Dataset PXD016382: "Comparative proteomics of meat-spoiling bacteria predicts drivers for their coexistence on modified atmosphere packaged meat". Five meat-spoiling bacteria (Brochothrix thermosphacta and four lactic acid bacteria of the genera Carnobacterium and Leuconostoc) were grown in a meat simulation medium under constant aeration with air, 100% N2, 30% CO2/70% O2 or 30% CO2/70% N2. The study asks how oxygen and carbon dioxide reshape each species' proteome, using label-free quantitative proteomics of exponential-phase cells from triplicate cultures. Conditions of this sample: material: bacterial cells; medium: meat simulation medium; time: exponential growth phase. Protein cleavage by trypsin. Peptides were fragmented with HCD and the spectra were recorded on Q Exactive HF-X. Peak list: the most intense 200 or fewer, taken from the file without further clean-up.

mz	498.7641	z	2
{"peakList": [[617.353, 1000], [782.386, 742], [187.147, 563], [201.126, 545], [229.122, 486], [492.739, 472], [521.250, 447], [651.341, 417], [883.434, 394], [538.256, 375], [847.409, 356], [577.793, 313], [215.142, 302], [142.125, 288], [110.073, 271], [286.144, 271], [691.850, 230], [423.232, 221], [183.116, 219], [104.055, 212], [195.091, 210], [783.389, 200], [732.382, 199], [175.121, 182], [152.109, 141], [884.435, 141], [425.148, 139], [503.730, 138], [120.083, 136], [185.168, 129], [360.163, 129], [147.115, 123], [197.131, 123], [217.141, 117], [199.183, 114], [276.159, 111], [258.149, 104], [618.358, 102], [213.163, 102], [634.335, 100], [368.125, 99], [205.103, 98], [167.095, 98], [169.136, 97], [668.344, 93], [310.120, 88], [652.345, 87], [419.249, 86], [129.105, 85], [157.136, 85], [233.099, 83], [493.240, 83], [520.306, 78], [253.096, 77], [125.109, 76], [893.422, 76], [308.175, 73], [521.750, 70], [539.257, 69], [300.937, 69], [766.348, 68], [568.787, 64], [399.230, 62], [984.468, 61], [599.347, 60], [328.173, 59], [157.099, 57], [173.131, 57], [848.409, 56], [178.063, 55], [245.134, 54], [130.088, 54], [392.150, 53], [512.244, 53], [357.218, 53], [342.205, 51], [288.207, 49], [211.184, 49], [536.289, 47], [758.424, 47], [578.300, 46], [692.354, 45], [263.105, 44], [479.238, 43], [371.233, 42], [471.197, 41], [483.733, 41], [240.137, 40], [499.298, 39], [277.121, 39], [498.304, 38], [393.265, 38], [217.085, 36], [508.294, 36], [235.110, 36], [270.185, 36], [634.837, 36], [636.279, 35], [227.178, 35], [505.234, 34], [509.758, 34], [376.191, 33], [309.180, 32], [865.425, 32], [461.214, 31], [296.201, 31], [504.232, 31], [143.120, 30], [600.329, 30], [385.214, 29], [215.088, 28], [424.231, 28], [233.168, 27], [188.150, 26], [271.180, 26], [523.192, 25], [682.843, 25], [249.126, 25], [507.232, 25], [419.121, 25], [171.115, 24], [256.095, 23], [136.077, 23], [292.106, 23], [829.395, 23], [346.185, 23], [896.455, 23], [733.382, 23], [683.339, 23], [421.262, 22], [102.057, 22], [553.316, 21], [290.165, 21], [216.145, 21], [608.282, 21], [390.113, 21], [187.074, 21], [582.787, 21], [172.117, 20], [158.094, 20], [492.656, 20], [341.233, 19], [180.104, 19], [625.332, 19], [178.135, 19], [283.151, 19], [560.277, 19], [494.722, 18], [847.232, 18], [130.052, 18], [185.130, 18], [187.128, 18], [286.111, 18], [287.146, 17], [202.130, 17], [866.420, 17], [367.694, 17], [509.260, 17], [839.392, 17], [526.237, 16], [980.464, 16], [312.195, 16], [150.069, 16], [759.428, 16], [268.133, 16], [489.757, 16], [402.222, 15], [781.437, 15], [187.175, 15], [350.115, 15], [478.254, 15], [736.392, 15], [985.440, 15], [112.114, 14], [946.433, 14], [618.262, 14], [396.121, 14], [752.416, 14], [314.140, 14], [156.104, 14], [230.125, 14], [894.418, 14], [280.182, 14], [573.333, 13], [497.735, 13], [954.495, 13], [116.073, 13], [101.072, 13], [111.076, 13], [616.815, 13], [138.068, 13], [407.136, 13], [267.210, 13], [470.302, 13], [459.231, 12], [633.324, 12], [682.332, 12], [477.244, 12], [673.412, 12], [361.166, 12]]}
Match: LTMIDFEK (99%)
Mods: none
Chemical formula: C45H73N9O14S
Monoisotopic mass: 995.4998 Da
Error: +13.9 ppm
Share of listed intensity explained: 31%
Cleavages seen: 7 of 7
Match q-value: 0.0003
Neutral mass: 995.514 Da
Explained peaks: y6 (782.386), a2 (187.147), y5 (651.341), y7 (883.434), y4 (538.256), b2 (215.142), y3 (423.232), Imm-M (104.055), y6 isotope (783.389), y7 isotope (884.435), Imm-F (120.083), int(MID) (360.163), y1 (147.115), b2-H2O (197.131), y2 (276.159), y2-H2O (258.149), y5 isotope (652.345), y1-H2O (129.105), y4 isotope (539.257), b3-H2O (328.173), y1-NH3 (130.088), int(DFE) (392.150), int(IDFE) (505.234), int(IDF) (376.191), y7-H2O (865.425), int(TMID) (461.214), y3 isotope (424.231), a2 isotope (188.150), int(MIDF) (507.232), b3 (346.185), Imm-E (102.057), b2 isotope (216.145), prec-H2O++ (489.757), int(MID) isotope (361.166)
Apparently also in the isolation window: LDILGHDDPTMIR, charge 3, m/z 499.27; its peaks: y1 (175.121), b2 (229.122), y2 (288.207), b3 (342.205), y3 (419.249), y5 (617.353), y6 (732.382), y7 (847.409), y8 (984.468)